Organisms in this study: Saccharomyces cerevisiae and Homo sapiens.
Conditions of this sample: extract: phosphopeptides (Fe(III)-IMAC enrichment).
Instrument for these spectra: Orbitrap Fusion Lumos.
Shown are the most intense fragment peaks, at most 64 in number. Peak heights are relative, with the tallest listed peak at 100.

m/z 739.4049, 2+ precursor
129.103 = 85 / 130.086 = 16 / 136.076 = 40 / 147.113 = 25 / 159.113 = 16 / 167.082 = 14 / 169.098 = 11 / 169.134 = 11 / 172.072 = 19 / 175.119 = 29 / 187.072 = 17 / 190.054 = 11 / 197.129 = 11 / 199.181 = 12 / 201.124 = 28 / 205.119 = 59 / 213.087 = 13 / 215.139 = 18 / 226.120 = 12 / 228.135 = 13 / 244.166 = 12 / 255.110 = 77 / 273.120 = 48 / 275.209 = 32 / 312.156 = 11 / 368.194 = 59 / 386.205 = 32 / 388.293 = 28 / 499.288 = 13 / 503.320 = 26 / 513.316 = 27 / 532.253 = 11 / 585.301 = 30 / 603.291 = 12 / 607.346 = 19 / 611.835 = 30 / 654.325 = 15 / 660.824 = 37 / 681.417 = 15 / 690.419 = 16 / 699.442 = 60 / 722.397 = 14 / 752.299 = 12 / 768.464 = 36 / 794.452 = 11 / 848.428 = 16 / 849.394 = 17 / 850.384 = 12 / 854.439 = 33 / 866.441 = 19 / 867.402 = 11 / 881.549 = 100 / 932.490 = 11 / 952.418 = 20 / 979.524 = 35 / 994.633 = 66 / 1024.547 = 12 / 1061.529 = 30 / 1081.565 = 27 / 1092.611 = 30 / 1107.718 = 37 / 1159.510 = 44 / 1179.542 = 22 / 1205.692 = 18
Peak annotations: 129.103 [y(1)-18], 130.086 [y(1)-17], 147.113 [y(1)], 169.134 [internal PV-28], 172.072 [b(2)], 197.129 [internal PV], 215.139 [internal TL], 255.110 [b(3)-18], 273.120 [b(3)], 275.209 [y(2)], 312.156 [internal PVD], 368.194 [b(4)-18], 386.205 [b(4)], 388.293 [y(3)], 499.288 [b(5)], 503.320 [y(4)], 690.419 [parent-98^2], 699.442 [y(6)], 768.464 [y(7)-98], 848.428 [y(7)-18], 866.441 [y(7)], 881.549 [y(8)-98], 979.524 [y(8)], 994.633 [y(9)-98], 1092.611 [y(9)], 1107.718 [y(10)-98], 1205.692 [y(10)]
Putative peptide: NGTLILS(+79.97)PVDIKK (0.99)
PTMs: phosphorylation on S7 | Chemical formula: C63H113N16O22P | Calculated mass: 1476.7953 Da | Measured neutral mass: 1476.795 Da | Stretches of unproven order: N1-G2, P8-V9